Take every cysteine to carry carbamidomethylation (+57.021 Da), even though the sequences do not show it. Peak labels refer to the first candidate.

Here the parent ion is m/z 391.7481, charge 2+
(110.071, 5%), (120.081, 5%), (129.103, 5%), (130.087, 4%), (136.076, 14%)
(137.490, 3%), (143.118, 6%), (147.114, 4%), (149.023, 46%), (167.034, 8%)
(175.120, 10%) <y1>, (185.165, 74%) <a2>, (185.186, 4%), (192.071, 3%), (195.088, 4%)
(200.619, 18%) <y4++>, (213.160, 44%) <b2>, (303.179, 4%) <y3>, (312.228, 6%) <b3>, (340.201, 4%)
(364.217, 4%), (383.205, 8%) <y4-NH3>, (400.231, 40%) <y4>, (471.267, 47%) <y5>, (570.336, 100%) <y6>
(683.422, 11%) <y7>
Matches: {"VLVAPAGR": 0.99}
Error: +0.8 ppm; Explained intensity: 76%; Backbone bonds with an ion: 6 of 7; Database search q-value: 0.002; Precursor neutral mass: 781.482 Da; Residues whose order the peaks leave open: A6-G7

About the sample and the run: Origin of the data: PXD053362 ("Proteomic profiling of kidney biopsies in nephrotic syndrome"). This sample is of Homo sapiens origin. The sample: material: laser-microdissected kidney biopsy tissue (FFPE); clinical group: idiopathic nephrotic syndrome. Proteolysis: trypsin. Instrument used: Orbitrap Exploris 480. Fragmentation used: HCD.